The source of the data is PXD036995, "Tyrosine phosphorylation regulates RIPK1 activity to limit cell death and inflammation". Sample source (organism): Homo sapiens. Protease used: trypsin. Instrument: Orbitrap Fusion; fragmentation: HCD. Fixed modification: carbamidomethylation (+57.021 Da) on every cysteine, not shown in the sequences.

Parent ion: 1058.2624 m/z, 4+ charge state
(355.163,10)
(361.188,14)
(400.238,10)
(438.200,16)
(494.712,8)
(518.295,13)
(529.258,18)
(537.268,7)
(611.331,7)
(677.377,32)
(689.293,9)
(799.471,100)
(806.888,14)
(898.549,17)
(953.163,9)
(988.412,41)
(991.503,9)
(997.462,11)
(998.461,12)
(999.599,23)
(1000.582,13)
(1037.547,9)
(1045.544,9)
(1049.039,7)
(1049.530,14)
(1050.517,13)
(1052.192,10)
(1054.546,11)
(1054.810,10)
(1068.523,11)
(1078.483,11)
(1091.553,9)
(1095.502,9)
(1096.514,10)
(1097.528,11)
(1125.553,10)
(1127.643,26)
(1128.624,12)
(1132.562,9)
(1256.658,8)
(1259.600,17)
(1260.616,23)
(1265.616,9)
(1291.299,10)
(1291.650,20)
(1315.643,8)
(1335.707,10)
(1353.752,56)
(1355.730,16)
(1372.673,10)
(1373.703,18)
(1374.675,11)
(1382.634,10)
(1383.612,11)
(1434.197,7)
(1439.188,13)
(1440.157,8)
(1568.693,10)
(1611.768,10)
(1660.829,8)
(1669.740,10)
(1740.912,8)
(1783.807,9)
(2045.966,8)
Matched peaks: internal PEGA (355.163); b3 (361.188); y8(2+) (400.238); y5 (518.295); y14(2+) (677.377); y8 (799.471); y9 (898.549); y10 (999.599); b9-NH3 (1078.483); b9 (1095.502); b9 isotope (1096.514); y12 (1127.643); y24-NH3(2+) (1259.600); y14-H2O (1335.707); y14 (1353.752); y38(3+) (1372.673); b24(2+) (1382.634)
First choice: NFVENFCAITGQSLNHVLCNQDSDLPEGATVPALGLSNK [90%]
PTMs: only the fixed ones | Molecular formula: C181H285N51O62S2 | Calculated mass: 4229.0158 Da | Mass error: +1.1 ppm | Matched intensity: 41% | Backbone bonds with an ion: 10 of 38 | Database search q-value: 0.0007